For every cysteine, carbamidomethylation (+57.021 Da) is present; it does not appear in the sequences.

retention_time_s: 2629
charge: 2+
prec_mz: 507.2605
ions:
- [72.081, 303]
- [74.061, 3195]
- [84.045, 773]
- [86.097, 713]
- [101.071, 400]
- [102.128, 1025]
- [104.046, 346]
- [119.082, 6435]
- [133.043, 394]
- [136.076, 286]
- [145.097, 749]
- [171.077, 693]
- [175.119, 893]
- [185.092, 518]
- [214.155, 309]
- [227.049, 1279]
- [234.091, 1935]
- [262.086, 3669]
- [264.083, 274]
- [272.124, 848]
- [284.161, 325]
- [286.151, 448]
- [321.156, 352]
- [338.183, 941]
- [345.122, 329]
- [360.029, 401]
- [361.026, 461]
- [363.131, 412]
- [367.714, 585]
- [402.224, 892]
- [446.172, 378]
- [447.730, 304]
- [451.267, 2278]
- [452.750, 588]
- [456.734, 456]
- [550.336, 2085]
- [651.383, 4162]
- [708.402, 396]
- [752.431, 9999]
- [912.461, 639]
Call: TCTTVIYR
Match probability: 99%
Mods: only the fixed ones; Chemical formula: C43H72N12O14S; Error: +5.2 ppm; Explained intensity: 67%; Backbone bonds with an ion: 7 of 7; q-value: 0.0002; Source protein: Salivary cystatin-L2 (IscW_ISCW018602, B7PKZ1); Residues: 109-116; Residues the ladder does not order: none
Peak assignments: 72.081 immonium V, 74.061 a1, 86.097 immonium L/I, 133.043 immonium C(cam), 136.076 immonium Y, 175.119 y1, 234.091 a2, 262.086 b2, 321.156 y2-17, 338.183 y2, 345.122 b3-18, 363.131 b3, 367.714 y6-18(2+), 446.172 b4-18, 447.730 y7-18(2+), 451.267 y3, 456.734 y7(2+), 550.336 y4, 651.383 y5, 752.431 y6, 912.461 y7

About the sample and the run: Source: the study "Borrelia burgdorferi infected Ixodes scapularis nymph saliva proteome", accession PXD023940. The sample: organism: Ixodes scapularis; material: saliva. The peptides come from proteins digested with trypsin. Tandem mass spectra were obtained on Q Exactive.